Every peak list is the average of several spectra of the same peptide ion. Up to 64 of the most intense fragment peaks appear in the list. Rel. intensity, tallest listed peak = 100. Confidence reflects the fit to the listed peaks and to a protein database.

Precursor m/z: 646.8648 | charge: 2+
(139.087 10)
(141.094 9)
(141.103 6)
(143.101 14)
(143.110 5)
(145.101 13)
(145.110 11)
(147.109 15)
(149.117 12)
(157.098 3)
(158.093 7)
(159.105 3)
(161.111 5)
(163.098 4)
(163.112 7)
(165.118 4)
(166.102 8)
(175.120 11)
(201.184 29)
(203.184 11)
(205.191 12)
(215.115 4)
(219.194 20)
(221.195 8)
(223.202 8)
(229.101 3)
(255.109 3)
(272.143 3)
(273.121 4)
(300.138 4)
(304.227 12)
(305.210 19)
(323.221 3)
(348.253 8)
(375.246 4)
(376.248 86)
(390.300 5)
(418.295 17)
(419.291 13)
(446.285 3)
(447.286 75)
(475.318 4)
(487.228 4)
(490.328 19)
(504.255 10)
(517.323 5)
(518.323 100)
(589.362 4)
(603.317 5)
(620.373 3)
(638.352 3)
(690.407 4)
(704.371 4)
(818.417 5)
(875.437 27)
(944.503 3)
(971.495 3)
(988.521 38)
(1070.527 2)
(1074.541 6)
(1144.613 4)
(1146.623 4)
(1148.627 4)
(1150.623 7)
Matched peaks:
y(1)	175.120
y(6)	504.255
y(7)	603.317
y(8)	704.371
y(9)	818.417
y(10)	875.437
b(1)	418.295
b(2)	475.318
b(3)	589.362
b(4)	690.407
y(1)-NH3	158.093
y(2)-NH3	215.115
y(6)-NH3	487.228
a(1)	390.300
precursor-NH3²⁺	638.352
whole tag	305.210
Top candidate: (itraq8)-LGNTVGGGTGR - probable
Modified residues: an iTRAQ 8-plex tag on the N-terminus; Elemental formula: C46[13C]7H93N18[15N]O18; Monoisotopic mass: 1291.7151 Da; Share of listed intensity explained: 17%

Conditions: Species sampled: Escherichia coli. The fragmentation method was HCD.